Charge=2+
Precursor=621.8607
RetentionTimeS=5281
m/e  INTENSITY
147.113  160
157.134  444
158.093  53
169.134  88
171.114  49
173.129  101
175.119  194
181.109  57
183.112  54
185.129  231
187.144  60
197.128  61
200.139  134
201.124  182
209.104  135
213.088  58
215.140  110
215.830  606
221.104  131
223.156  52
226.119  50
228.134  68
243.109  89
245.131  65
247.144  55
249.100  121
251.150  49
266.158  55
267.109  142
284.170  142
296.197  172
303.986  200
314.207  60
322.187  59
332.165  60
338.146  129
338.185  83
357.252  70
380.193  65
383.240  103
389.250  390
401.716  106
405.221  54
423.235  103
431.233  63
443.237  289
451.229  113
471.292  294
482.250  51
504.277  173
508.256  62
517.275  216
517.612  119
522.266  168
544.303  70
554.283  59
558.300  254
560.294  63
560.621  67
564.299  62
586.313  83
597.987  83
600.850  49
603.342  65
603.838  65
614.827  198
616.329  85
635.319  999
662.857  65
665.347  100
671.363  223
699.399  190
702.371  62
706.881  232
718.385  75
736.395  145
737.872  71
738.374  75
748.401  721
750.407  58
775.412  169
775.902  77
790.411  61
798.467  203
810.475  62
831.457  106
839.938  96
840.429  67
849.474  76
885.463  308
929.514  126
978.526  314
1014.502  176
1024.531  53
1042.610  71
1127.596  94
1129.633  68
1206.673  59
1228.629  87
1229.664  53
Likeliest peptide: ISLMVLDPVQK
Confidence: strong
Modified residues: none; Calculated mass: 1241.7053 Da; Bonds covered: 8 of 10; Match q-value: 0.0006; Taxon: Bos taurus; Measured neutral mass: 1241.707 Da
Matched peaks: y1 = 147.113 | y4 = 471.292 | y5 = 586.313 | y6 = 699.399 | y7 = 798.467 | y8 = 929.514 | y9 = 1042.610 | y10 = 1129.633 | b2 = 201.124 | b3 = 314.207 | b2-H2O = 183.112 | b3-H2O = 296.197 | a2 = 173.129

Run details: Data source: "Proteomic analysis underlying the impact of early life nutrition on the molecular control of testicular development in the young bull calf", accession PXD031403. The sample was obtained from Bos taurus. Recorded for this sample: material: testes parenchyma. The proteins were cleaved with trypsin. Setup: Q Exactive, HCD.